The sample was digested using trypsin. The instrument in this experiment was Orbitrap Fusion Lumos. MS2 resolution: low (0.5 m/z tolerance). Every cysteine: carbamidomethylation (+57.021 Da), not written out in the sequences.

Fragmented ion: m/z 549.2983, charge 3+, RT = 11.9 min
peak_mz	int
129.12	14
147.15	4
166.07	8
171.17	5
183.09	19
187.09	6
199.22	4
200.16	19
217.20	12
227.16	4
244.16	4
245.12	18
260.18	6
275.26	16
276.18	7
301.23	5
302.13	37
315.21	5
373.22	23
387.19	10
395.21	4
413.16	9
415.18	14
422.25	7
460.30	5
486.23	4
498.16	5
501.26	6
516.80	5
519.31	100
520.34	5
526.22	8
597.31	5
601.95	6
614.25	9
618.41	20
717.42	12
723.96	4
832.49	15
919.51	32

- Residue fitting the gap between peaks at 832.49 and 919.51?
  The gap amounts to 87.02; the matching residue is serine (S) at residue mass 87.03.

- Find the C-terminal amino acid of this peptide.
  K, lysine.

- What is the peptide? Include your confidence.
  LEAFGQGESILKEPK, near certain

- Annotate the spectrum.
  129.12 (y1-H2O), 147.15 (y1), 187.09 (y3^2), 227.16 (y2-NH3), 244.16 (y2), 373.22 (y3), 460.30 (b9^2), 516.80 (b10^2), 597.31 (y5-NH3), 614.25 (y5), 618.41 (a6), 832.49 (b8), 919.51 (b9)

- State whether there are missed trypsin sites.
  missed=1; after K12.

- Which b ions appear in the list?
  b8, b9 and b10.

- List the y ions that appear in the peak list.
  y1, y2, y3 and y5.

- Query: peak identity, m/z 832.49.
  Peak at m/z 832.49, assigned b8: the first 8 residues (LEAFGQGE), charge 1+.